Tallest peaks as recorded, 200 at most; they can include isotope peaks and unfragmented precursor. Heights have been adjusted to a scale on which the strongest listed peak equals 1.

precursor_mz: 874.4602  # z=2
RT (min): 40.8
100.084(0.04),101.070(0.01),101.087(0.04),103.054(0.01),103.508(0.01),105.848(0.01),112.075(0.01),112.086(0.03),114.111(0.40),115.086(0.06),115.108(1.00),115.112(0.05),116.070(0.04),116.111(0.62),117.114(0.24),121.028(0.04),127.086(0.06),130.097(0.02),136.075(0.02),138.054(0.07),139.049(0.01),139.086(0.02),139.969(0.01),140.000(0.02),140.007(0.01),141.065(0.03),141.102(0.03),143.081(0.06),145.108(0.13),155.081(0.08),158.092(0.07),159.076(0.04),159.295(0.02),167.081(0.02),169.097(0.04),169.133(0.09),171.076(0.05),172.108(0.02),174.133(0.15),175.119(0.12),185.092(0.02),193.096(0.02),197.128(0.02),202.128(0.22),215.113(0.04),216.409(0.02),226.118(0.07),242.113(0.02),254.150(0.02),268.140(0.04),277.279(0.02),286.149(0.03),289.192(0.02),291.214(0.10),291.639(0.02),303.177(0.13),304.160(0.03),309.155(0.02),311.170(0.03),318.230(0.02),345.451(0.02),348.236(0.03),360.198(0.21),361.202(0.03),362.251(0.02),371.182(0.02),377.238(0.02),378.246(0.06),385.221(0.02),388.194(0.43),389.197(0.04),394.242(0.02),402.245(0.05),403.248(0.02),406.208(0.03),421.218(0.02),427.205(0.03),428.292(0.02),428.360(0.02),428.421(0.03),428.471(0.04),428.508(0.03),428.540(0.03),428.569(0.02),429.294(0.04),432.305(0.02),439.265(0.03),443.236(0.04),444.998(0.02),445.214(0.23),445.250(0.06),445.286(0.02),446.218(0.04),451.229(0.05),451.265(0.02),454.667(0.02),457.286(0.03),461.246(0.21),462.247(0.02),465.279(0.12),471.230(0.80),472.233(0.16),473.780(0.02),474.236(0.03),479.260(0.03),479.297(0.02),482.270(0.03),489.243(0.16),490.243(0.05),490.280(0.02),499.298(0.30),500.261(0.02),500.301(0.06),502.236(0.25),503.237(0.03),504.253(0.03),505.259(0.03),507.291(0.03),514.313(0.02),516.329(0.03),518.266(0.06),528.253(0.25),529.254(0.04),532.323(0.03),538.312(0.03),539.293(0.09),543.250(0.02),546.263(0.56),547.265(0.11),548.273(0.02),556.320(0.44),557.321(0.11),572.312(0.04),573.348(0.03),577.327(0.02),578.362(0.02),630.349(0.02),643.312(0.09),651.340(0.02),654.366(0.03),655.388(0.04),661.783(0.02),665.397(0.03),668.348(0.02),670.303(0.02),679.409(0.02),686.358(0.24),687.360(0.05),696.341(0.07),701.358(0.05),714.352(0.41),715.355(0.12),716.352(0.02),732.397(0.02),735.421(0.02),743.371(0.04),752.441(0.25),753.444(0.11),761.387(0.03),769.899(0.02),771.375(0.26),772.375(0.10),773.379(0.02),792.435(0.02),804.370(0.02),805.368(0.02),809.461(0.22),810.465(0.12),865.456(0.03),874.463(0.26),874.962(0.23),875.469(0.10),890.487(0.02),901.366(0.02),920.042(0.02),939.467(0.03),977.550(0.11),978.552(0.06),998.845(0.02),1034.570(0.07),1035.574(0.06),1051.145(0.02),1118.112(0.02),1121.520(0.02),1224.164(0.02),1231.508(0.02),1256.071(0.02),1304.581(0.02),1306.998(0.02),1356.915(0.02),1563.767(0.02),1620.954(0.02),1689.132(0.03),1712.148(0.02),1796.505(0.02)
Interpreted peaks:
115.108  reporter
471.230  b3-H2O
116.111  reporter
546.263  b4
556.320  y6
388.194  b2
714.352  b6
114.111  reporter
499.298  y5
874.463  precursor++
771.375  b7
528.253  b4-H2O
752.441  y8
686.358  a6
117.114  reporter
874.962  precursor++ 13C
809.461  y9
202.128  b1
461.246  a3
360.198  a2
472.233  b3-H2O 13C
489.243  b3
174.133  a1
145.108  intact tag
303.177  y3
810.465  y9 13C
715.355  b6 13C
175.119  y1
753.444  y8 13C
557.321  y6 13C
977.550  y11
547.265  b4 13C
875.469  precursor++ 13C2
772.375  b7 13C
643.312  b5
169.133  internal PV-CO
539.293  y6-NH3
155.081  internal GP
226.118  internal GPA
696.341  b6-H2O
1034.570  y12
158.092  y1-NH3
1035.574  y12 13C
518.266  a4
127.086  internal GP-CO
978.552  y11 13C
500.301  y5 13C
687.360  a6 13C
490.243  b3 13C
402.245  y4
451.229  internal PAGPAG
115.112  reporter
389.197  b2 13C
529.254  b4-H2O 13C
159.076  internal TG
169.097  internal PA
655.388  y7
112.086  Imm-R-NH3
141.102  internal PA-CO
482.270  y5-NH3
286.149  y3-NH3
479.260  internal PAGPVG
507.291  internal PVGPVG
311.170  internal GPVG
939.467  b9
141.065  internal TG-H2O
361.202  a2 13C
865.456  precursor-H2O++
548.273  b4 13C2
773.379  b7 13C2
462.247  a3 13C
403.248  y4 13C
716.352  b6 13C2
792.435  y9-NH3
630.349  y15++
385.221  y4-NH3
197.128  internal PV
254.150  internal GPV
Best hit: (itraq4)-GE(cam)TGPAGPAGPVGPVGAR (0.90)
Formula: C72[13C]3H122N23[15N]O24; Calculated monoisotopic mass: 1746.9135 Da; Precursor mass error: -4.4 ppm; Bond coverage: 15 of 17; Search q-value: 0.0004; Protein: Collagen alpha-1(I) chain (COL1A1, P02452); Position in protein: 1067-1084; Protein's organism: Homo sapiens; Observed mass: 1746.906 Da; Residues whose order the peaks leave open: P8-A9, G16-A17

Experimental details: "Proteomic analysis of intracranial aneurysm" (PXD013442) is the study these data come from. Taxon: Homo sapiens. Experimental condition: material: brain vessel tissue; groups in itraq mix: control and three intracranial aneurysm subgroups (pooled). Protease used: trypsin. The mass spectrometer used was LTQ Orbitrap, with HCD as the fragmentation method.